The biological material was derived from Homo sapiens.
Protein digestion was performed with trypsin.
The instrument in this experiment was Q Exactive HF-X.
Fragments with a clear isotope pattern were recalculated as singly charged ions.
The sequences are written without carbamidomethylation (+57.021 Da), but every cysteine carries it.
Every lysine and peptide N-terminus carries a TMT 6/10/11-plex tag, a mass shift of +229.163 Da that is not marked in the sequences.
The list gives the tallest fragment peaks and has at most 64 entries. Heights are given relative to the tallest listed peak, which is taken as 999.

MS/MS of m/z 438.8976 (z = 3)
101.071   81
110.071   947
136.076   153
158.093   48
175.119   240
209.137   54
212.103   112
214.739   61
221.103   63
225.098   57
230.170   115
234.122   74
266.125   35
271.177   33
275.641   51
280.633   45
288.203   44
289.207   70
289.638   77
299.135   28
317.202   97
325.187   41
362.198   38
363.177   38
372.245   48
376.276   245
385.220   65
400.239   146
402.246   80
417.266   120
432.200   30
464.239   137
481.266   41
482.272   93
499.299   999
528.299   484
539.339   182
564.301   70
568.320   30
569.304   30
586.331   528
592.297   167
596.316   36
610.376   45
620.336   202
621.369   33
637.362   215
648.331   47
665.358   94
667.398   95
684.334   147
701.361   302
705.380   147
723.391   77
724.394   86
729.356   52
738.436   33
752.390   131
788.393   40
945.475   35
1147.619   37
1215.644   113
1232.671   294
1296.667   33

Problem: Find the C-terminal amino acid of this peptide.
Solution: The residue is arginine (R).

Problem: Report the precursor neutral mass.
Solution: 1313.671 Da, found by subtracting 1.00728 from the m/z and multiplying the difference by 3.

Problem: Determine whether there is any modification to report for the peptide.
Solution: The answer is yes: oxidation on M2.

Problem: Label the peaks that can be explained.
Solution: 175.119 [y1 +R]; 288.203 [y2 +L]; 402.246 [y3 +N]; 499.299 [y4 +P]; 586.331 [y5 +S]; 723.391 [y6 +H]; 362.198 [y6²⁺]; 317.202 [b1 +S]; 464.239 [b2 +M[Oxidation]]; 592.297 [b3 +Q]; 729.356 [b4 +H]; 158.093 [y1-NH3]; 271.177 [y2-NH3]; 385.220 [y3-NH3]; 482.272 [y4-NH3]; 568.320 [y5-H2O]; 569.304 [y5-NH3]; 705.380 [y6-H2O]; 400.239 [b2-CH4SO]; 528.299 [b3-CH4SO]; 665.358 [b4-CH4SO]; 752.390 [b5-CH4SO]; 289.207 [a1]; 564.301 [a3]; 701.361 [a4]; 212.103 [int PN]; 225.098 [int HS]; 266.125 [int QH]; 299.135 [int SPN]; 325.187 [int PNL]; 101.071 [imm Q]; 110.071 [imm H]; 230.170 [cleaved tag]

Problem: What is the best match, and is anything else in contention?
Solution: SM[Oxidation]QHSPNLR (99%)

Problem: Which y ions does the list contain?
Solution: y1, y2, y3, y4, y5 and y6.

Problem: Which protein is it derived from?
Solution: Nebulette (NEBL, O76041), residues 949 to 957.

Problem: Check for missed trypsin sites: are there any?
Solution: Count: 0.

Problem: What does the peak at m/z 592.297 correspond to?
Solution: m/z 592.297 is assigned as b3, that is, the first 3 residues (SMQ), charge 1+.